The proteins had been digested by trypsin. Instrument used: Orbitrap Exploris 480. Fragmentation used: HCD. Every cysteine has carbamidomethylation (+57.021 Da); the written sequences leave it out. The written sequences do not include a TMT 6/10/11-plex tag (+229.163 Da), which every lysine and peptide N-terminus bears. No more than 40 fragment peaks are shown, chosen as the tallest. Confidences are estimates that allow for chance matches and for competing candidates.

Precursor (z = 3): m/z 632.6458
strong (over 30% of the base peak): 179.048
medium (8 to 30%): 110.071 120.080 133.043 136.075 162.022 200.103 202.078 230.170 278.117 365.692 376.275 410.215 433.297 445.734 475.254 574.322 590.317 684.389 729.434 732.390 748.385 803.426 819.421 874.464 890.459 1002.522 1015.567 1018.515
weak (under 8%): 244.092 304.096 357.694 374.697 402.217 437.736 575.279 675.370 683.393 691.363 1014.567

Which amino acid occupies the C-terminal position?
That is cysteine (C).

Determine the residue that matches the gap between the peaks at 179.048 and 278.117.
Observed difference: 99.069. Matching residue: valine (V). Residue mass: 99.068.

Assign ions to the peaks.
y1 179.048, y2 278.117, immonium C(cam) 133.043, b6 803.426, b7 874.464, whole tag 230.170, b5 732.390, b3 574.322, internal-GAA 200.103, b8 1002.522, b2 475.254, internal-DGA 244.092, b4 675.370

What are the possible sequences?
NMVTGAAQM(+15.99)DGAILVC
Confidence: 90%
Not ruled out: NM(+15.99)VTGAAQMDGAILVC - 10%
Too few site-determining ions to place the modification firmly.

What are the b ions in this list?
b2, b3, b4, b5, b6, b7 and b8.

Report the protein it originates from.
Elongation factor Tu (tuf, A0A0N0ZV85, Chryseobacterium indologenes), residues 91 to 106.